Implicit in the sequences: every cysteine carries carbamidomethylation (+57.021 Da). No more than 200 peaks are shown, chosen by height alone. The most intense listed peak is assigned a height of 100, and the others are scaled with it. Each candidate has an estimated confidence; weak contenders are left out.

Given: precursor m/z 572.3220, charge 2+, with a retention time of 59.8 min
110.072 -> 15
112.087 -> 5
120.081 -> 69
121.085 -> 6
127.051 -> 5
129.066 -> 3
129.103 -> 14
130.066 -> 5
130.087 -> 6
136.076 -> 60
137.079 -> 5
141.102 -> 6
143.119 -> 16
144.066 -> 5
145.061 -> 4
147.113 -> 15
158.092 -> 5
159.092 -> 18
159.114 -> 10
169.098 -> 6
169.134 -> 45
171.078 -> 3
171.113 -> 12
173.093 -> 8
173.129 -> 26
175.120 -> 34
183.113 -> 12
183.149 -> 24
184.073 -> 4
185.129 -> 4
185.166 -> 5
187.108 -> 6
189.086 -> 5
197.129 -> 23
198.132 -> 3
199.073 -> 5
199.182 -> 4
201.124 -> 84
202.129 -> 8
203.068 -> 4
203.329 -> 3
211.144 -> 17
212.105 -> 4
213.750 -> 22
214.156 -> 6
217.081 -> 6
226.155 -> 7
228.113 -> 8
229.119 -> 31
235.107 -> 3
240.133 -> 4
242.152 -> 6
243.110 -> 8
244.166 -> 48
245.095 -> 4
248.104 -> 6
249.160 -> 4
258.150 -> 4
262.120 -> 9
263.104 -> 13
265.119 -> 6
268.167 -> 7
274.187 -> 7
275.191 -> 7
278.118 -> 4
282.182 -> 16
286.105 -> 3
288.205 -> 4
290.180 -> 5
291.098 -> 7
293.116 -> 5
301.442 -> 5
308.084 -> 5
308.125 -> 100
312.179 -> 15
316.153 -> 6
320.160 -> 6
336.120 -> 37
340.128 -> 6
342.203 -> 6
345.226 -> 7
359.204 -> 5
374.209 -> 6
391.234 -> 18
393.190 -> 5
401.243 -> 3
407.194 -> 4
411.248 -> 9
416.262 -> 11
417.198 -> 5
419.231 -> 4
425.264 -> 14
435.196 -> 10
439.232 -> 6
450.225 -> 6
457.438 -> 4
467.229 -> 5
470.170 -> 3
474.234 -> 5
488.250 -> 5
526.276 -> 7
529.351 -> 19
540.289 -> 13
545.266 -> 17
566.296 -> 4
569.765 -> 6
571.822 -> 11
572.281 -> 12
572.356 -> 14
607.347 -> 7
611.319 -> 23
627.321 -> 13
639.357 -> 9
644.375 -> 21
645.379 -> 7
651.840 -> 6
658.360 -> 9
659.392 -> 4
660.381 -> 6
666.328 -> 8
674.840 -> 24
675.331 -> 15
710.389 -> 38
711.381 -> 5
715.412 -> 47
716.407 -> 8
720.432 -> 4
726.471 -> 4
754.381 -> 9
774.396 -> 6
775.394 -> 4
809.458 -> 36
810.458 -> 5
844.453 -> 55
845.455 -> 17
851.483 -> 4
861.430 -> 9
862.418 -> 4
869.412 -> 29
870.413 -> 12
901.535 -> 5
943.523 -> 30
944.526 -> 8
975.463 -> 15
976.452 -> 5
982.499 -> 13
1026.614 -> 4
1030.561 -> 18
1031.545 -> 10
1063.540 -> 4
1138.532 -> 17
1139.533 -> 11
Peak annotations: 175.120 = y1 | 288.205 = y2 | 345.226 = y3 | 416.262 = y4 | 529.351 = y5 | 644.375 = y6 | 715.412 = y7 | 844.453 = y8 | 943.523 = y9 | 1030.561 = y10 | 201.124 = b2 | 158.092 = y1-NH3 | 183.113 = b2-H2O | 282.182 = b3-H2O | 173.129 = a2 | 242.152 = internal IAG | 316.153 = internal SVE | 112.087 = immonium R-NH3 | 202.129 = b2 M+1 | 645.379 = y6 M+1 | 845.455 = y8 M+1 | 944.526 = y9 M+1
Putative peptide: LSVEADIAGLR
How sure: almost certain
Theoretical neutral mass: 1142.6295 Da | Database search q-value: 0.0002 | Residues whose order the peaks leave open: none
Probably co-isolated: VAPVPLYNSFTDVHR (3+, m/z 572.30): 171.113 = b2 | 268.167 = b3 | 312.179 = y2 | 411.248 = y3 | 526.276 = y4 | 627.321 = y5 | 774.396 = y6 | 861.430 = y7 | 975.463 = y8 | 1138.532 = y9

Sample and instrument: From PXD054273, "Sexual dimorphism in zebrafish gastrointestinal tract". The sample was obtained from Danio rerio. Sample details: material: gastrointestinal tract. Proteolytic enzyme: trypsin. Spectra from Q Exactive HF, fragmentation method HCD.